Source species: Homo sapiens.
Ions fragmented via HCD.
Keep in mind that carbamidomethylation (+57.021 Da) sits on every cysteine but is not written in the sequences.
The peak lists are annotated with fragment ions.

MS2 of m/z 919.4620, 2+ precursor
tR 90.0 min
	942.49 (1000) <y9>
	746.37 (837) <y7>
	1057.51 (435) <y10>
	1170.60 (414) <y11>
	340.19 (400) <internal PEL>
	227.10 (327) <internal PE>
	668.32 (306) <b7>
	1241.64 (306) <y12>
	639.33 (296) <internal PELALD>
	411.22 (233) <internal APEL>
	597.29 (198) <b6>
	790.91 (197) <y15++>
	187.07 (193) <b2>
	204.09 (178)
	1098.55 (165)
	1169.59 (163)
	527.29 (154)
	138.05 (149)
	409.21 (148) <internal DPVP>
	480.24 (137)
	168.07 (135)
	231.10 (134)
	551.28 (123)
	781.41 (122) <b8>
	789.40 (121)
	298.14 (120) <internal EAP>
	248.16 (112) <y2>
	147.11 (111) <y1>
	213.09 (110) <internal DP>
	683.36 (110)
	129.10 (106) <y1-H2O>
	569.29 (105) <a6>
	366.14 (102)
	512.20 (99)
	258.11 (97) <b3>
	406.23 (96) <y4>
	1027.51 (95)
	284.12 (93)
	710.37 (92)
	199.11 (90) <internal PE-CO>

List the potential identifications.
GEAPELALDPVPQDASTK (very strong)

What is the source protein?
Apoptosis regulator BAX (BAX, Q07812), residues 40 to 57.

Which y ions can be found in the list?
y1, y2, y4, y7, y9, y10, y11, y12 and y15.